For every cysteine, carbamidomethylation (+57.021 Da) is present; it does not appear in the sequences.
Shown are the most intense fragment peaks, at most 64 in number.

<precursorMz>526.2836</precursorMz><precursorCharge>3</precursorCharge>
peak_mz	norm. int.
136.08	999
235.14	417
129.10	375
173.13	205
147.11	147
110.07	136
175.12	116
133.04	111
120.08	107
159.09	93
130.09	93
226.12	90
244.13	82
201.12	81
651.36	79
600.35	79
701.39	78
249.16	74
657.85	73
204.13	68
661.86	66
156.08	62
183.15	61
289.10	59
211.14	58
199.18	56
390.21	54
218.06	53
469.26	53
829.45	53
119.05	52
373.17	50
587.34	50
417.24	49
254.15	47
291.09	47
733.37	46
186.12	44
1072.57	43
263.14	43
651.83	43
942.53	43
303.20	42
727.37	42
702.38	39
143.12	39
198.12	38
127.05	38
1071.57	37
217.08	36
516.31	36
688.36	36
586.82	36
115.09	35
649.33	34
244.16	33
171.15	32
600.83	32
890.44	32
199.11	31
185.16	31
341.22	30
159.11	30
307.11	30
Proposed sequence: YVN[Deamidated]KEIQNAVNGVK
Conf.: 0.95
Elemental formula: C69H113N19O23
Calculated mass: 1575.8257 Da
Precursor error: +2.1 ppm
Explained intensity: 52%
Backbone bonds with an ion: 11 of 13
From protein: Clusterin (CLU, P10909)
Protein positions: 41-54
Observed mass: 1575.829 Da
Order not shown by the fragments: Y1-V2, G12-V13
What each peak is: 147.11 y1, 303.20 y3, 417.24 y4, 516.31 y5, 587.34 y6, 701.39 y7, 829.45 y8, 942.53 y9, 1071.57 y10, 600.35 y11^2+, 657.85 y12^2+, 263.14 b2, 129.10 y1-H2O, 130.09 y1-NH3, 649.33 y12-NH3^2+, 235.14 a2, 244.13 int N[Deamidated]K, 373.17 int N[Deamidated]KE, 136.08 immonium Y, 1072.57 y10 13C

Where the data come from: Source organism: Homo sapiens. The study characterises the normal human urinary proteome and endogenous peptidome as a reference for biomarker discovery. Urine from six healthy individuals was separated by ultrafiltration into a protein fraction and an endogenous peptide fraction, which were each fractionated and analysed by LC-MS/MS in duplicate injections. Sample conditions: material: urine; clinical group: healthy; extract: protein fraction (ultrafiltration retentate, digested); fraction: fraction 6; method: LC-MS/MS, Q Exactive. The data were collected using HCD fragmentation.